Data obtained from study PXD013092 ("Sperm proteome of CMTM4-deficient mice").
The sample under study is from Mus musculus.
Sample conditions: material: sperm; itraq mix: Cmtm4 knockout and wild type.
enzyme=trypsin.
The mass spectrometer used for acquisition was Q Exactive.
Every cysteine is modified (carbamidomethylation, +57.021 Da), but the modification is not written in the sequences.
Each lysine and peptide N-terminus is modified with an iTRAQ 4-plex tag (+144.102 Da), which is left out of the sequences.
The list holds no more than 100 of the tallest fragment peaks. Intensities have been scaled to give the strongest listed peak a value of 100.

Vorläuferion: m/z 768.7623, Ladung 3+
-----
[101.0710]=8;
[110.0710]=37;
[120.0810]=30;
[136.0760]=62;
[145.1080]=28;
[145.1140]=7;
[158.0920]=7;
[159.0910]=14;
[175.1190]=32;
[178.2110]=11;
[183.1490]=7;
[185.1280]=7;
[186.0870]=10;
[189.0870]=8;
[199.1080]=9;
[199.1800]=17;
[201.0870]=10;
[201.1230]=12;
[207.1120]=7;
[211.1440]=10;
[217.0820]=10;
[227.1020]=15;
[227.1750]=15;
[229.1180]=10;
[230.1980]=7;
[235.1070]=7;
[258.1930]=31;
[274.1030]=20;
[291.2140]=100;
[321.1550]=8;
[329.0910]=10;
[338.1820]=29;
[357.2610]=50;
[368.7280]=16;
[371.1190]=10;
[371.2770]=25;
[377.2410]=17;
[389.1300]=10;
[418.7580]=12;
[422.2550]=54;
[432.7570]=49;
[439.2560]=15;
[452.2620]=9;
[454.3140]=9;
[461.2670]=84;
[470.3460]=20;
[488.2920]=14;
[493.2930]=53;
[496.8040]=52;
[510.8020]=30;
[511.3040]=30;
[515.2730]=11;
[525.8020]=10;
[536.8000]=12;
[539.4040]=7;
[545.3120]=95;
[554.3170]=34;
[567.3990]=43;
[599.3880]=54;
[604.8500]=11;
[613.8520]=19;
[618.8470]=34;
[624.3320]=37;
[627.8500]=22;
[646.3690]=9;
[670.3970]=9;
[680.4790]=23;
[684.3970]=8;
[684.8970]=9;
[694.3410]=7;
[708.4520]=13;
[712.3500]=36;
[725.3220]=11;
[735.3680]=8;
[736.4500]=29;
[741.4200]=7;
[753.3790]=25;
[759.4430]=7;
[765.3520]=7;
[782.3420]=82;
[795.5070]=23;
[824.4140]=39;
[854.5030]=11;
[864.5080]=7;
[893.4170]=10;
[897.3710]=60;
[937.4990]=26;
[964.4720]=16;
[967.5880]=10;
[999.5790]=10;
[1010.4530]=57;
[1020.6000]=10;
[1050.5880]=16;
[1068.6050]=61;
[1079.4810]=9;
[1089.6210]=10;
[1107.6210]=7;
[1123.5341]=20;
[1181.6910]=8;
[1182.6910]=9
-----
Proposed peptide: LLVEHQGVSFLLAEMAMK (prob. 99%)
Mass error: +1.1 ppm
Explained intensity: 54%
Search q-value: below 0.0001
Species: Mus musculus
Precursor neutral mass: 2303.265 Da
Identified fragments: y1 = 291.2140, y2 = 422.2550, y3 = 493.2930, y4 = 624.3320, y5 = 753.3790, y6 = 824.4140, y7 = 937.4990, y8 = 1050.5880, y8++ = 525.8020, b1 = 258.1930, b2 = 371.2770, b3 = 470.3460, b4 = 599.3880, b5 = 736.4500, b5++ = 368.7280, b6 = 864.5080, b6++ = 432.7570, b7++ = 461.2670, b8 = 1020.6000, b8++ = 510.8020, b9 = 1107.6210, b9++ = 554.3170, b10++ = 627.8500, b11++ = 684.3970, y5-H2O = 735.3680, b7-H2O++ = 452.2620, b9-H2O = 1089.6210, b9-H2O++ = 545.3120, b10-H2O++ = 618.8470, a1 = 230.1980, a5 = 708.4520, int(QG-CO) = 158.0920, int(LA) = 185.1280, int(QG) = 186.0870, int(LL-CO) = 199.1800, int(AE) = 201.0870, int(VE-CO) = 201.1230, int(SF-CO) = 207.1120, int(LL) = 227.1750, int(VE) = 229.1180, int(SF) = 235.1070, imm Q = 101.0710, imm H = 110.0710, imm F = 120.0810, cleaved tag = 145.1080, b8++ M+1 = 511.3040, b11++ M+1 = 684.8970